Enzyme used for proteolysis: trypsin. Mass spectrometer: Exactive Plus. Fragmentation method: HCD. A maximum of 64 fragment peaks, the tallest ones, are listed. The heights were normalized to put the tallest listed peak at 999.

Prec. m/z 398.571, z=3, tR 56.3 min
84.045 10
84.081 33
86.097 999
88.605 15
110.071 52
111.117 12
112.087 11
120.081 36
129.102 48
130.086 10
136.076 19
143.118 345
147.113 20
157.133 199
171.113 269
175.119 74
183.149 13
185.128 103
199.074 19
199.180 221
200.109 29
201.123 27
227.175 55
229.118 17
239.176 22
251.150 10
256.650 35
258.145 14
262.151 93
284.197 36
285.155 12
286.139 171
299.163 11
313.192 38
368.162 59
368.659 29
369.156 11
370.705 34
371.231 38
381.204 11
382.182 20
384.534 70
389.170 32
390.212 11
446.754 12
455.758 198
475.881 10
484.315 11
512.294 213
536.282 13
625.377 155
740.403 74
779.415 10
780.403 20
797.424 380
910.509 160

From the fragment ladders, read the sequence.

In neutral form, the 3+ precursor at m/z 398.571 has a mass of 1192.691 Da.

y ladder (C-terminus first), start = water + proton (19.018):
y1 175.119: +156.101 = R
y2 262.151: +87.032 = S
y4 512.294: +250.143 = a mass that would fit H + L/I
y5 625.377: +113.083 = L/I
y6 740.403: +115.026 = D
y7 797.424: +57.021 = G
y8 910.509: +113.085 = L/I
MH+ minus the last y ion: 283.19 = residues left unassigned

b-ion ladder, read starting at the N-terminus, from a single proton (1.007):
b2 171.113: +170.106 = a mass that would fit A + V, or G + L/I
b3 284.197: +113.084 = L/I

Result: <gap 170.106>LLGDL<gap 250.143>SR, incomplete where a mass is shown. L is written for L/I.

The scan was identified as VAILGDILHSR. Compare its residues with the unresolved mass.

The gap of 170.106 is VA, calculated 170.106.
The gap of 250.143 is LH, calculated 250.143.
The whole peptide comes to 1192.693 Da, against 1192.691 measured.

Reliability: near certain, 99%
Annotation: 86.097 [imm(L/I)], 110.071 [imm(H)], 112.087 [imm(R-NH3)], 143.118 [a2], 157.133 [internal AI-CO], 171.113 [b2], 175.119 [y1], 185.128 [internal AI], 199.180 [internal IL-CO], 200.109 [y3^2], 201.123 [internal DI-CO], 227.175 [internal IL], 229.118 [internal DI], 251.150 [internal LH], 256.650 [y4^2], 262.151 [y2], 284.197 [b3], 286.139 [internal LGD], 313.192 [y5^2], 370.705 [y6^2], 382.182 [y3-NH3], 390.212 [y7-H2O^2], 446.754 [y8-H2O^2], 455.758 [y8^2], 512.294 [y4], 625.377 [y5], 740.403 [y6], 779.415 [y7-H2O], 780.403 [y7-NH3], 797.424 [y7], 910.509 [y8]